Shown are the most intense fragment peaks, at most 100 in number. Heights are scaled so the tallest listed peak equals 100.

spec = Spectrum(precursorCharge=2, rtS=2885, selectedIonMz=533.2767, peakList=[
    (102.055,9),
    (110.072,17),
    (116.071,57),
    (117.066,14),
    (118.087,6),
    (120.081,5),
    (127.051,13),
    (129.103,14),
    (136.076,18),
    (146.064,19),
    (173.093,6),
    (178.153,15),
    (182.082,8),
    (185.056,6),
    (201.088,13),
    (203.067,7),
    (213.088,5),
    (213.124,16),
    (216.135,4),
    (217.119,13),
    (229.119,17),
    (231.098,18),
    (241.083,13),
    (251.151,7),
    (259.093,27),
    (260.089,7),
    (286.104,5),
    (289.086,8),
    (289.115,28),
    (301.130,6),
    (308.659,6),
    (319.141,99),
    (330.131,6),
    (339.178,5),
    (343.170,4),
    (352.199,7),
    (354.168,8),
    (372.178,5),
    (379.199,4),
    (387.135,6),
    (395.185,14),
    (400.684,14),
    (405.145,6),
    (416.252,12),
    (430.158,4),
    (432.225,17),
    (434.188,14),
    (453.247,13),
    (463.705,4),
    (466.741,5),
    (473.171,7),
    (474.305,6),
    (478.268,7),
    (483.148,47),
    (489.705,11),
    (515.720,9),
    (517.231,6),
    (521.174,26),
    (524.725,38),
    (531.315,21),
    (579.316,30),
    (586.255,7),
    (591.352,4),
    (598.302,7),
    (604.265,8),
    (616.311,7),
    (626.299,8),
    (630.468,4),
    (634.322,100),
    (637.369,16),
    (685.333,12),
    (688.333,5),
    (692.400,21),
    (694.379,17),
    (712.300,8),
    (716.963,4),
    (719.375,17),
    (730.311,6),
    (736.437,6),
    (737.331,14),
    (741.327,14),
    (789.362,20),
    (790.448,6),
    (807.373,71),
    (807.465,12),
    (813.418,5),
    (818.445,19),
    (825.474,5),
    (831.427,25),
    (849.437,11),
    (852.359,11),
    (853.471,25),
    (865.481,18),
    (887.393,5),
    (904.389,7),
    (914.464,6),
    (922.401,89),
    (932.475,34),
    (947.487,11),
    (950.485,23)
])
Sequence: EELYSKVTP
Probability correct: 99%
Lower-ranked matches: nothing close
PTMs: none
Chemical formula: C48H76N10O17
Calculated mass: 1064.5390 Da
Bond coverage: 5 of 8
Organism: Homo sapiens
Fragment ions: 116.071: y1; 217.119: y2; 531.315: y5; 694.379: y6; 807.465: y7; 259.093: b2; 372.178: b3; 849.437: b7; 950.485: b8; 339.178: y6-NH3 2+; 241.083: b2-H2O; 354.168: b3-H2O; 517.231: b4-H2O; 604.265: b5-H2O; 831.427: b7-H2O; 932.475: b8-H2O; 466.741: b8-H2O 2+; 102.055: a1; 231.098: a2; 379.199: int. YSK; 416.252: int. SKVT; 478.268: int. YSKV; 136.076: imm. Y

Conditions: The sample comes from Homo sapiens. The sample: strain: HCT116; material: colon cancer cells. Keep in mind that nobody digested this sample with a protease before measuring it. The instrument in this experiment was Orbitrap Fusion Lumos.